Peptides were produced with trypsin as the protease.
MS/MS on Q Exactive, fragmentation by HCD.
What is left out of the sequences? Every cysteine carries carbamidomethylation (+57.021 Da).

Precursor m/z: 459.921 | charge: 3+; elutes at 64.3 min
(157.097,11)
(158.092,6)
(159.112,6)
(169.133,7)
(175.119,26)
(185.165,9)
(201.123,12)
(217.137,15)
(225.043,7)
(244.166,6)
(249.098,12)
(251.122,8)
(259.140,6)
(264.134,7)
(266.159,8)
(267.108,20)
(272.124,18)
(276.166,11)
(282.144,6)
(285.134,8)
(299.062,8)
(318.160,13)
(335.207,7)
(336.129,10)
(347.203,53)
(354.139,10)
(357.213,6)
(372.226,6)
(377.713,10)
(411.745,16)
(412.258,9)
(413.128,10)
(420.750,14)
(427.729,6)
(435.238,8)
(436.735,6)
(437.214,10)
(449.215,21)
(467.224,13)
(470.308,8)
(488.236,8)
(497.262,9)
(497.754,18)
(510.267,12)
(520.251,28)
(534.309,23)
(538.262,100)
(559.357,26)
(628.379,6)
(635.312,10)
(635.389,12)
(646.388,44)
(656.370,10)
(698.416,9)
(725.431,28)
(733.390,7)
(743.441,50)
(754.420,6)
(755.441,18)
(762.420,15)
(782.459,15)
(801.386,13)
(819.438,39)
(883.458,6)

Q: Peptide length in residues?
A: Peptide length = 13 residues.

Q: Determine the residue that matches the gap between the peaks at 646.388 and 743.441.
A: Taking the difference yields 97.053, in agreement with proline (P), residue mass 97.053.

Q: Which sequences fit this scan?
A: EHSIAPPSVIATR [99%]

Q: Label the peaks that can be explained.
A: 175.12 -> y1 +R, 276.17 -> y2 +T, 347.20 -> y3 +A, 559.36 -> y5 +VI, 646.39 -> y6 +S, 743.44 -> y7 +P, 372.23 -> y7++, 420.75 -> y8++ +P, 267.11 -> b2 +EH, 354.14 -> b3 +S, 467.22 -> b4 +I, 538.26 -> b5 +A, 635.31 -> b6 +P, 318.16 -> b6++, 158.09 -> y1-NH3, 259.14 -> y2-NH3, 628.38 -> y6-H2O, 725.43 -> y7-H2O, 411.75 -> y8-H2O++, 249.10 -> b2-H2O, 336.13 -> b3-H2O, 449.22 -> b4-H2O, 520.25 -> b5-H2O, 801.39 -> b8-H2O, 510.27 -> a5, 201.12 -> internal SI, 264.13 -> internal PPS-H2O, 282.14 -> internal PPS

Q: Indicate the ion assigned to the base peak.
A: Identity of m/z 538.262: b5 - the first 5 residues (EHSIA), charge 1+.